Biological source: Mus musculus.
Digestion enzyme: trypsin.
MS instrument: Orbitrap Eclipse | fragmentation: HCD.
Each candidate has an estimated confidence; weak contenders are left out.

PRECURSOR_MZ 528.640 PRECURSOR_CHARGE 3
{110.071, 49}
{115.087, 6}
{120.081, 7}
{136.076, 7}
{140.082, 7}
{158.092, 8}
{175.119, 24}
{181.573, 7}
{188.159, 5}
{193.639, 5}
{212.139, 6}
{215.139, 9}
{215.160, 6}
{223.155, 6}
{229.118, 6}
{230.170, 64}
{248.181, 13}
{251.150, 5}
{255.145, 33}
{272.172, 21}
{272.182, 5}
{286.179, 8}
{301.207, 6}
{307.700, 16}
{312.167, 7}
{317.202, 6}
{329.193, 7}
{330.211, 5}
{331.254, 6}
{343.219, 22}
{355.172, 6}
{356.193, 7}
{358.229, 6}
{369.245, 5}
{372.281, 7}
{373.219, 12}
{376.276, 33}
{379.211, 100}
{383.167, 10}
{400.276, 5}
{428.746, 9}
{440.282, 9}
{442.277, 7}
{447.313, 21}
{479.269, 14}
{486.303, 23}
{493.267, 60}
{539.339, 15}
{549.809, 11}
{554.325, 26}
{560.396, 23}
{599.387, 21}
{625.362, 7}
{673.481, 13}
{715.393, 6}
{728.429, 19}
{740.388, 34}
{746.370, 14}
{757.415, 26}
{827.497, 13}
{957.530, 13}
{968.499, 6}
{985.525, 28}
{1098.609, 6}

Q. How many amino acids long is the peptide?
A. Peptide length = 12 residues.

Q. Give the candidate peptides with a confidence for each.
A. [TMT6plex]-RANADVEIITPR - 99%

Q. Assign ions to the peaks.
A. 175.119 (y1+), 272.172 (y2+), 373.219 (y3+), 486.303 (y4+), 599.387 (y5+), 728.429 (y6+), 827.497 (y7+), 193.639 (b1++), 286.179 (b3++), 757.415 (b5+), 379.211 (b5++), 428.746 (b6++), 985.525 (b7+), 493.267 (b7++), 1098.609 (b8+), 549.809 (b8++), 158.092 (y1-NH3+), 255.145 (y2-NH3+), 356.193 (y3-NH3+), 440.282 (b2-NH3+), 554.325 (b3-NH3+), 625.362 (b4-NH3+), 740.388 (b5-NH3+), 968.499 (b7-NH3+), 957.530 (a7+), 215.139 (internal-IT), 229.118 (internal-VE), 230.170 (cleaved tag)

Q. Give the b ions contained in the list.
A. b1, b3, b5, b6, b7 and b8.

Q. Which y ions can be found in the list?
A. y1, y2, y3, y4, y5, y6 and y7.

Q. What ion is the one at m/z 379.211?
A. m/z 379.211 is due to b5++, that is, the first 5 residues (RANAD), charge 2+.